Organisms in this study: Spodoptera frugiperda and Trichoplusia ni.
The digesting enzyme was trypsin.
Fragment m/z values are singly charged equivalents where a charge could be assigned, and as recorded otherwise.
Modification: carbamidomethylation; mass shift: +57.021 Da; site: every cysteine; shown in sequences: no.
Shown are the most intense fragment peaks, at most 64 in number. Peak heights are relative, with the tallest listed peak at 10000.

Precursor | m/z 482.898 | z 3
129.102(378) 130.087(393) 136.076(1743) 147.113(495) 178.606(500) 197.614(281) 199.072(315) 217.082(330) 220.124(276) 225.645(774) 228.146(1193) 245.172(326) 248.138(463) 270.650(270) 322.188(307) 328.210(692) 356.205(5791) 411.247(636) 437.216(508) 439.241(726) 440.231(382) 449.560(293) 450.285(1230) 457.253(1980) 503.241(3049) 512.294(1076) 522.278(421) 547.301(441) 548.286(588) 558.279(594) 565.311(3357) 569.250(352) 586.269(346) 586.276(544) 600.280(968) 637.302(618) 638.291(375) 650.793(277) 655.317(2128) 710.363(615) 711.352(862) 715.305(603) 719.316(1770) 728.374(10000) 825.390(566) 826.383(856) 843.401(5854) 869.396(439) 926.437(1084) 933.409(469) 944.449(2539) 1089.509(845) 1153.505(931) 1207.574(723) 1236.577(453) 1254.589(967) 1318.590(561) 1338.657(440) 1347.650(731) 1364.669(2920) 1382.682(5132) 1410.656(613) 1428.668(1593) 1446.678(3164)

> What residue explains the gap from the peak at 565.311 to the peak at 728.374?
Here the gap is 163.063, a match for tyrosine (Y) with its residue mass of 163.063.

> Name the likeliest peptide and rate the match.
RAQM(ox)TDYDRFK
Assignment confidence: high

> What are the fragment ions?
129.102 -> y1-H2O, 130.087 -> y1-NH3, 136.076 -> immonium Y, 147.113 -> y1, 178.606 -> b3^2+, 199.072 -> internal TD-H2O, 217.082 -> internal TD, 225.645 -> y3^2+, 228.146 -> b2, 328.210 -> a3, 356.205 -> b3, 439.241 -> b4-CH4SO, 450.285 -> y3, 503.241 -> b4, 547.301 -> y4-H2O, 548.286 -> y4-NH3, 565.311 -> y4, 586.276 -> b5-H2O, 650.793 -> b10^2+, 655.317 -> b6-CH4SO, 710.363 -> y5-H2O, 711.352 -> y5-NH3, 719.316 -> b6, 728.374 -> y5, 825.390 -> y6-H2O, 843.401 -> y6, 926.437 -> y7-H2O, 933.409 -> b8-CH4SO, 944.449 -> y7, 1089.509 -> b9-CH4SO, 1153.505 -> b9, 1236.577 -> b10-CH4SO, 1446.678 -> precursor

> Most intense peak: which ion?
The peak at m/z 728.374 is the ion y5, which here means the last 5 residues (YDRFK), charge 1+.

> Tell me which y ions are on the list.
y1, y3, y4, y5, y6 and y7.

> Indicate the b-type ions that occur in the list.
b2, b3, b4, b6, b9 and b10.

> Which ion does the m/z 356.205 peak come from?
The identity of the m/z 356.205 peak is b3: the first 3 residues (RAQ), charge 1+.